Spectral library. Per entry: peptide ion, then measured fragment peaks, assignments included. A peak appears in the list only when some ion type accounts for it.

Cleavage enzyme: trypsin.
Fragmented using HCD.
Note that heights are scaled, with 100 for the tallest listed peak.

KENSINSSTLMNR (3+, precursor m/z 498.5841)
175.1205	41	y1
240.1351	36	b2-H2O
258.1434	23	b2
272.1356	24	y2-NH3
420.2044	87	y3
441.2110	27	b4-H2O
459.2200	39	b4
533.2877	100	y4
572.3013	41	b5
634.3361	85	y5
686.3425	26	b6
721.3699	36	y6
808.3956	37	y7
P(correct): 0.99